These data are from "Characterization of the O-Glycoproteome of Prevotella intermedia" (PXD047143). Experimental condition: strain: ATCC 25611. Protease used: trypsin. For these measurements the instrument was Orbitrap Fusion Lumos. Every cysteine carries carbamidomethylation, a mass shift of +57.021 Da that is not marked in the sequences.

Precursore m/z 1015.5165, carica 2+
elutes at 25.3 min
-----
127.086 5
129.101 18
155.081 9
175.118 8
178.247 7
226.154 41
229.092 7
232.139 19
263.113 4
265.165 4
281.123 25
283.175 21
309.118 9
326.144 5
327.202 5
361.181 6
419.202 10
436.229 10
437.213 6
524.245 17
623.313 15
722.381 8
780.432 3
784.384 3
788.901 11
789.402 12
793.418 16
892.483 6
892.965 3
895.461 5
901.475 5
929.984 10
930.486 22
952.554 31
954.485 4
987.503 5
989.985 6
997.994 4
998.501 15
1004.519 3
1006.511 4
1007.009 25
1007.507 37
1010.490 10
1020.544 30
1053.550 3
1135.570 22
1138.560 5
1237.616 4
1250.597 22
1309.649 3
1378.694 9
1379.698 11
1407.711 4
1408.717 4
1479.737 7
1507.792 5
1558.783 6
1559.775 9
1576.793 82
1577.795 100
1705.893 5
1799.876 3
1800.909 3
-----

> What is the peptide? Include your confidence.
GNGPKPTKDDQVAVVYEGR
Certainty: confident, 99%
Other contenders: none found

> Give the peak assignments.
1577.795 [y14 iso1]; 1576.793 [y14]; 226.154 [internal PK]; 1007.507 [precursor-NH3++ iso1]; 1020.544 [y9]; 1007.009 [precursor-NH3++]; 1135.570 [y10]; 1250.597 [y11]; 930.486 [y17++ iso1]; 283.175 [internal GPK]; 232.139 [y2]; 524.245 [y4]; 793.418 [y7]; 623.313 [y5]; 789.402 [y14++ iso1]; 788.901 [y14++]; 1379.698 [y12 iso1]; 929.984 [y17++]; 1010.490 [b10]; 436.229 [b5-H2O]; 309.118 [b4-NH3]; 155.081 [internal GP]; 1378.694 [y12]; 1559.775 [y14-NH3]; 175.118 [y1]; 722.381 [y6]; 229.092 [b3]; 1479.737 [y13]; 892.483 [y8]; 1558.783 [y14-H2O]; 361.181 [y3]; 437.213 [b5-NH3]; 327.202 [internal KPT]; 895.461 [b9]; 127.086 [internal GP-CO]; 901.475 [y16++]; 326.144 [b4]; 1006.511 [precursor-H2O++]; 1237.616 [b12]; 1408.717 [b14 iso1]; 1407.711 [b14]; 780.432 [b8]; 892.965 [y16-NH3++]

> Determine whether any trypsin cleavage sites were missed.
Yes; the enzyme missed 1, after K8.

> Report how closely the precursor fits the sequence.
The error is -2.2 ppm relative to the theoretical m/z of 1015.5187.